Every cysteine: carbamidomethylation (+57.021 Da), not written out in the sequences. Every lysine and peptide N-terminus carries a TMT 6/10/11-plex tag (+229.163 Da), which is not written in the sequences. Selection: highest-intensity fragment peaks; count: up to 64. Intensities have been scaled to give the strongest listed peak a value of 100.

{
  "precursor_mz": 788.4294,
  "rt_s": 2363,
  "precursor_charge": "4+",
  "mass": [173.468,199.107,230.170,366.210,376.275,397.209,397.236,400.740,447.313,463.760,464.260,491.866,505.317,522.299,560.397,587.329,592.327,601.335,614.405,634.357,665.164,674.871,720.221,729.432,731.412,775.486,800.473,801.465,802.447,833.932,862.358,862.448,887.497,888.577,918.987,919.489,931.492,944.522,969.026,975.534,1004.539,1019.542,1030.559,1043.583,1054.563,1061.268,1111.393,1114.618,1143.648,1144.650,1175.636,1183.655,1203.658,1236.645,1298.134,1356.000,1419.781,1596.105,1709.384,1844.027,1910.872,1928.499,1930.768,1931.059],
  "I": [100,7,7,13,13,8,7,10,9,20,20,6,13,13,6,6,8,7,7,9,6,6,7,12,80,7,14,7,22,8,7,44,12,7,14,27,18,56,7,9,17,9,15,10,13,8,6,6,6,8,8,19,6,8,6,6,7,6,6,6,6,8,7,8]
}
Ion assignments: 230.170 whole tag, 366.210 y(4)^2+, 376.275 y(1), 397.209 int VEAP, 505.317 y(2), 614.405 b(4), 634.357 y(3), 729.432 b(5), 731.412 y(4), 800.473 b(6), 802.447 y(5), 833.932 y(13)^2+, 862.448 y(14)^2+, 887.497 b(7), 918.987 y(15)^2+, 919.489 y(15)^2+ iso1, 931.492 y(6), 944.522 b(8), 975.534 y(16)^2+, 1030.559 y(7), 1043.583 b(9), 1054.563 y(18)^2+, 1114.618 b(10), 1143.648 y(8), 1144.650 y(8) iso1, 1183.655 b(11)-H2O
Best candidate: TGLIDASGVASLLGTTEVAIVEAPEEK with a sodium ion in place of a proton (+21.982 Da) (unlocalised), probability 0.90
Protein: Mitochondrial heat shock protein 60-like protein (CTHT_0006080, G0RYB3); Position in protein: 533-559; Protein's organism: Chaetomium thermophilum

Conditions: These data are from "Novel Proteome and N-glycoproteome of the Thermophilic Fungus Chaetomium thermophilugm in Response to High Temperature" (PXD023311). Organism(s): Thermochaetoides thermophila. Sample details: strain: CGMCC 3.17990; material: mycelium; medium: CCM medium; time: 3 days growth; temperature: 30, 50 and 55 °C mixed in one TMT set; fraction: 18. The proteins were cleaved with trypsin. Tandem mass spectra were obtained on Q Exactive Plus by means of HCD fragmentation.